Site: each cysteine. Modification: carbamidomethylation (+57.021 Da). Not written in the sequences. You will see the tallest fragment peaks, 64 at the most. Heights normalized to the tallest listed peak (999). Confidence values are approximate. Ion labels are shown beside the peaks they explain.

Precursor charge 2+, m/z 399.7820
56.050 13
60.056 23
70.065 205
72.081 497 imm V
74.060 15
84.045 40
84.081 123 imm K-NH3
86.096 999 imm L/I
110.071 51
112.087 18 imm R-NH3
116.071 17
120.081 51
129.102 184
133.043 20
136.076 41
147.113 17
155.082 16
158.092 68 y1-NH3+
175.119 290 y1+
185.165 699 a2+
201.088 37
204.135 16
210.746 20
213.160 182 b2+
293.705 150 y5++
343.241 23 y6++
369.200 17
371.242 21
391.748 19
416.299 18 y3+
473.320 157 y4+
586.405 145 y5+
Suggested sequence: LVLGLKR
ID confidence: 98%
Modified residues: none
Precursor error: +0.9 ppm
Share of listed intensity explained: 80%
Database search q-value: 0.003
Measured neutral mass: 797.549 Da
Order not shown by the fragments: L5-K6

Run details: Species: Toxoplasma gondii RH. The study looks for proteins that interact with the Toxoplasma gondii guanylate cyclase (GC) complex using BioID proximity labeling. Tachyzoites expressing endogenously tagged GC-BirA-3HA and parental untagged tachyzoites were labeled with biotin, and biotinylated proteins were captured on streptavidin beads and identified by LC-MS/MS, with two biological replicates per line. Recorded for this sample: strain: RH; material: tachyzoites (purified from human foreskin fibroblasts); treatment: biotin 160 µM; time: 18 h; medium: D10 medium on human foreskin fibroblasts; extract: streptavidin pull-down of biotinylated proteins, on-bead trypsin digest. Protease: trypsin. Instrument: Q Exactive.